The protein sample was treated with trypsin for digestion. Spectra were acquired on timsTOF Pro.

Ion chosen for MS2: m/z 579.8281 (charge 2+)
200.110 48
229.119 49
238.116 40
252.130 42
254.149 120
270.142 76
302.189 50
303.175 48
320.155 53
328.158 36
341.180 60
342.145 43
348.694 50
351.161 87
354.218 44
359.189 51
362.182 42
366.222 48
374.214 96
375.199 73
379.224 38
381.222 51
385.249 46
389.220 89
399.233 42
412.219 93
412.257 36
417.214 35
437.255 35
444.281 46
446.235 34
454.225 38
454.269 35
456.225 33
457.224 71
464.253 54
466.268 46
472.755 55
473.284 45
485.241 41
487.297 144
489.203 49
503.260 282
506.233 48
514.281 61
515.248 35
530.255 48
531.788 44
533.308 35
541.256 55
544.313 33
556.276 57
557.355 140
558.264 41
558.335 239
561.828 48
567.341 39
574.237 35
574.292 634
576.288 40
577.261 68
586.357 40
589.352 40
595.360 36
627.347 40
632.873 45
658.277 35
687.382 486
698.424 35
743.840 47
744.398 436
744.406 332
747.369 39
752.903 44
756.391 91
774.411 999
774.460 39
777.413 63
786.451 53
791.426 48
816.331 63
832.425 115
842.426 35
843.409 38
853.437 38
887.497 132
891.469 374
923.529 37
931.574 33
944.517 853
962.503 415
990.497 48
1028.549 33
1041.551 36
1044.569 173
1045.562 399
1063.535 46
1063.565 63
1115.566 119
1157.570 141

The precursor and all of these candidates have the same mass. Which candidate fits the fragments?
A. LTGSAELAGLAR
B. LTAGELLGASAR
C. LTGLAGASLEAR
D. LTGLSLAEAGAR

D = LTGLSLAEAGAR. Matching b and y ions: 6 for A, 3 for B, 7 for C and 11 for D.

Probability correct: 99%
Fragment ions:
303.18	y3
374.21	y4
503.26	y5
574.29	y6
687.38	y7
774.41	y8
887.50	y9
944.52	y10
472.76	y10(2+)
1045.56	y11
385.25	b4
485.24	y5-18
556.28	y6-18
756.39	y8-18
464.25	y10-17(2+)
1028.55	y11-17
514.28	y11-18(2+)
254.15	b3-18
454.27	b5-18
567.34	b6-18